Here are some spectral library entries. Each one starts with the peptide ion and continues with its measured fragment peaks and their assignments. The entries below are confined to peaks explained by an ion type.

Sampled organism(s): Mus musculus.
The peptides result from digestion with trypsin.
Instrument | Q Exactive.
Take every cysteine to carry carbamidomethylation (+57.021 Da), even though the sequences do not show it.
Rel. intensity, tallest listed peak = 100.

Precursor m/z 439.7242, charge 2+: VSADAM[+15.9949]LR
  131.08 [6.77] internal SA-CO
  159.08 [3.97] internal SA
  159.11 [19.81] a2
  169.10 [10.63] b2-H2O
  175.12 [23.91] y1
  187.11 [20.26] b2
  288.20 [9.33] y2
  371.24 [5.34] y3-CH4SO
  442.28 [57.03] y4-CH4SO
  506.27 [34.99] y4
  557.30 [33.69] y5-CH4SO
  621.30 [36.35] y5
  628.34 [55.42] y6-CH4SO
  692.34 [43.58] y6
  715.37 [100.00] y7-CH4SO
  779.37 [61.08] y7
Estimated confidence: firm, 99%

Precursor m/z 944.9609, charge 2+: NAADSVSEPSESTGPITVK
  158.09 [8.34] a2
  186.09 [16.32] b2
  240.10 [4.10] b3-NH3
  256.09 [2.32] internal ADS-H2O
  257.12 [10.39] b3
  274.10 [4.39] internal ADS
  347.23 [6.29] y3
  372.15 [10.19] b4
  441.17 [9.29] b5-H2O
  442.16 [2.28] b5-NH3
  459.18 [7.26] b5
  530.26 [2.34] a6
  540.24 [7.10] b6-H2O
  541.22 [2.15] b6-NH3
  557.36 [9.98] y5
  558.25 [5.44] b6
  614.39 [12.49] y6
  715.43 [5.88] y7
  802.46 [11.07] y8
  852.41 [3.56] y17++
  931.51 [5.19] y9
  1018.54 [3.37] y10
  1097.58 [3.99] y11-H2O
  1115.59 [100.00] y11
  1226.63 [4.00] y12-H2O
  1244.63 [7.03] y12
  1245.64 [7.19] y12 iso1
  1331.67 [45.61] y13
  1430.73 [4.94] y14
  1517.77 [6.76] y15
  1632.79 [6.28] y16
Estimated confidence: firm, 99%

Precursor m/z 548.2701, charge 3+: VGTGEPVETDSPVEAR
  169.13 [35.45] internal PV-CO
  175.12 [53.60] y1
  187.07 [10.39] internal GE
  197.13 [14.61] internal PV
  246.16 [41.91] y2
  286.16 [45.13] y5++
  326.17 [26.47] internal EPV
  329.68 [7.58] y6++
  375.20 [38.29] y3
  426.20 [12.62] b5-H2O
  444.21 [11.23] b5
  474.27 [37.18] y4
  541.26 [11.14] b6
  542.24 [11.32] internal PVETD
  571.32 [100.00] y5
  622.32 [12.80] b7-H2O
  658.35 [65.86] y6
  773.38 [61.69] y7
  856.42 [13.43] y8-H2O
  874.43 [26.43] y8
  985.46 [25.08] b10
  1003.47 [24.41] y9
Estimated confidence: firm, 99%

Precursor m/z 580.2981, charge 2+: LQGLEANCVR
  175.12 [8.55] y1
  225.12 [7.12] b2-NH3
  242.15 [18.02] b2
  299.17 [18.44] b3
  417.19 [6.20] y3-NH3
  548.26 [5.73] y4
  619.30 [23.21] y5
  748.34 [35.72] y6
  861.43 [7.47] y7
  918.45 [100.00] y8
  1029.48 [6.05] y9-NH3
Estimated confidence: firm, 99%